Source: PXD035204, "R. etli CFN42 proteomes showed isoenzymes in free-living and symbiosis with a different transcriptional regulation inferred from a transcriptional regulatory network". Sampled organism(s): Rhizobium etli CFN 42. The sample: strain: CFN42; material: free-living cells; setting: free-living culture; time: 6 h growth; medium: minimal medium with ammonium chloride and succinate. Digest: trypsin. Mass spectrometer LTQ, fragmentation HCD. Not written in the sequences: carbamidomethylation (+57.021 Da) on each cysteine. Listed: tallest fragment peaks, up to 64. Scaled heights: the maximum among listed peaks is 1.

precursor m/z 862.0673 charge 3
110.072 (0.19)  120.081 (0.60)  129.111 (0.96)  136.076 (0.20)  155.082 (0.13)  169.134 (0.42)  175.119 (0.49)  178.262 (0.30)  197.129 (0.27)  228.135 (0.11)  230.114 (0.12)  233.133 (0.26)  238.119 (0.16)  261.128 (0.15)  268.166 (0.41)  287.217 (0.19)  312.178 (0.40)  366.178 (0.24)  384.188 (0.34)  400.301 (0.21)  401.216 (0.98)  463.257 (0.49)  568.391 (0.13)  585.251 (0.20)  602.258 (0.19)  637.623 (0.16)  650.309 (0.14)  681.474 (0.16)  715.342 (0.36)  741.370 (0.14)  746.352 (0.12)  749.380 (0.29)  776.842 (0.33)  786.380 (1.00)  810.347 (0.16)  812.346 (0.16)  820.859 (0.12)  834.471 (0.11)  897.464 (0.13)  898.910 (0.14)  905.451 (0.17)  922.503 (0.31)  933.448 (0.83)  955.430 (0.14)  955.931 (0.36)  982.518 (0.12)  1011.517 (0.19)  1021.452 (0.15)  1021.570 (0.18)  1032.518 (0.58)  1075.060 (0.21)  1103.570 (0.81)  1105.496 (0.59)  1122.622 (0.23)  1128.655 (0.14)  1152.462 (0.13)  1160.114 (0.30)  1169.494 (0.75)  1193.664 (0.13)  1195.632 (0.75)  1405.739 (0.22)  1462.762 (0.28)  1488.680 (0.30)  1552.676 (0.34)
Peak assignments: y1 +R (175.119), y3 +PE (401.216), y6 +M(+15.99)FD (810.347), y9 +PFD (1169.494), y9(2+) (585.251), y13 (1552.676), y13(2+) (776.842), b5 (602.258), b6 +L (715.342), b7 +A (786.380), b8 +F (933.448), b9 +V (1032.518), y3-NH3 (384.188), y6-CH4SO (746.352), y9-CH4SO (1105.496), y9-NH3 (1152.462), y13-CH4SO (1488.680), a8 (905.451), imm H (110.072), imm F (120.081), imm Y (136.076)
Likeliest peptide: HEYTALAFVPGTQPFDM(+15.99)FDPER
Conf.: highly likely, 90%
Molecular formula: C118H166N28O36S | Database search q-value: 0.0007 | Protein match: Chaperone protein HtpG (htpG, Q2JZH2) | Protein positions: 273-294 | Protein's organism: Rhizobium etli | Residues the ladder does not order: H1-A5, P10-Q13, P14-D16, M17-D19, P20-E21